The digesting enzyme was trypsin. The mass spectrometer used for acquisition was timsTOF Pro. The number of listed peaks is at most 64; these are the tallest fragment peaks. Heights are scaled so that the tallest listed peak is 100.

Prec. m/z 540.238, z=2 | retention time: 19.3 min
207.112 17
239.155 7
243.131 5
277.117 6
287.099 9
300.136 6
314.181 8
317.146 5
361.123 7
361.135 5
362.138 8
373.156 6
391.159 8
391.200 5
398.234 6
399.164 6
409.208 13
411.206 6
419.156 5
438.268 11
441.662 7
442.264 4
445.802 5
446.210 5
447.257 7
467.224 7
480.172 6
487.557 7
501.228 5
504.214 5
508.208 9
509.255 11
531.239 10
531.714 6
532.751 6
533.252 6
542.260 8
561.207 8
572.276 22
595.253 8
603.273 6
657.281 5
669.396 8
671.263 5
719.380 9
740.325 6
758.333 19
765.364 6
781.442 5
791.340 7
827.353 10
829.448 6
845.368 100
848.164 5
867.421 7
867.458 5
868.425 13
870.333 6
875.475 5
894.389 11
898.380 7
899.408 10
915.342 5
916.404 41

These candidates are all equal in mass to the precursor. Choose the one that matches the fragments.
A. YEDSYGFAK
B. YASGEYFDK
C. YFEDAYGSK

B. b and y ions matched in the spectrum: 1 for A, 7 for B and 1 for C.

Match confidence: 99%
Fragment annotation: 207.112 [a(2)], 391.200 [y(3)-H2O], 409.208 [y(3)], 508.208 [b(5)], 531.239 [precursor-H2O 2+], 531.714 [precursor-NH3 2+], 572.276 [y(4)], 671.263 [b(6)], 740.325 [y(6)-H2O], 758.333 [y(6)], 827.353 [y(7)-H2O], 845.368 [y(7)], 898.380 [y(8)-H2O], 915.342 [b(8)-H2O], 916.404 [y(8)]